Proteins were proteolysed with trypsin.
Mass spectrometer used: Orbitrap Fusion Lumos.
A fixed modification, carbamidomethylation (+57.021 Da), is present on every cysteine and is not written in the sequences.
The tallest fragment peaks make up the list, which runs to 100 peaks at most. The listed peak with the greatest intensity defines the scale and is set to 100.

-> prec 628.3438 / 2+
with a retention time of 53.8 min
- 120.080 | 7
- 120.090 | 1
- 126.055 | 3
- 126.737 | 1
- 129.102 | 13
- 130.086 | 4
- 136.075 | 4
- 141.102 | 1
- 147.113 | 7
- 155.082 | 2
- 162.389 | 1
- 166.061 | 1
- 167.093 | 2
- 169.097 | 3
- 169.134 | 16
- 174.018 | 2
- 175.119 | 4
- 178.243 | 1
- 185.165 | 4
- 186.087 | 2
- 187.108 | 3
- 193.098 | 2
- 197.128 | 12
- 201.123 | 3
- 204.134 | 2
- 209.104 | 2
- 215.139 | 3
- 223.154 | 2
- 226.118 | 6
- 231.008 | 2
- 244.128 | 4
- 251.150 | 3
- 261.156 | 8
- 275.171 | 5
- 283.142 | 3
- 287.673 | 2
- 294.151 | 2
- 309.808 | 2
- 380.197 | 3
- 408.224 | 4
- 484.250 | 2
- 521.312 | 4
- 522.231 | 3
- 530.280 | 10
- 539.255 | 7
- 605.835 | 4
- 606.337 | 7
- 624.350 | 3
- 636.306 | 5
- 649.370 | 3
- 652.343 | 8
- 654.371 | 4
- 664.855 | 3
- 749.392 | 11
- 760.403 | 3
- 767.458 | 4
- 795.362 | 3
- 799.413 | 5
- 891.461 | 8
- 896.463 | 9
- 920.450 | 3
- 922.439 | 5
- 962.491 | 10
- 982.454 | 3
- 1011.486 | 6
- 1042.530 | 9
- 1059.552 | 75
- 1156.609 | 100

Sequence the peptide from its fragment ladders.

Precursor record: m/z 628.3438 | charge 2+ | neutral mass 1254.673 Da.

The y series is read from the C-terminus and starts from water plus a proton (19.018):
y1 147.113: +128.095 = K
y2 261.156: +114.043 = N
y3 408.224: +147.068 = F
y4 521.312: +113.088 = L/I
y5 649.370: +128.058 = Q
y7 891.461: +242.091 = possibly N + Q (order not shown)
y8 962.491: +71.030 = A
y9 1059.552: +97.061 = P
y10 1156.609: +97.057 = P
Interval from the last y ion to the full peptide (MH+): 99.07 = V

Combined: VPPA[242.091 Da]QLFNK. These steps give only the mass of each gap. Read L as L or I.

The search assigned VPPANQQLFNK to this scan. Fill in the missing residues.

242.091: NQ, 242.102 by calculation
Total: 1254.672 Da calculated, 1254.673 Da from the precursor.

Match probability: 99%
Peak annotations:
y1	147.113
y2	261.156
y3	408.224
y4	521.312
y5	649.370
y7	891.461
y8	962.491
y9	1059.552
y9++	530.280
y10	1156.609
b2	197.128
y1-H2O	129.102
y1-NH3	130.086
y2-NH3	244.128
y6-NH3	760.403
y9-NH3	1042.530
a2	169.134
internal PA-CO	141.102
internal PA	169.097
internal AN	186.087
internal PAN	283.142
internal NQQL	484.250
internal PANQQ	539.255
internal PPANQQ	636.306
internal PANQQL	652.343
Imm-F	120.080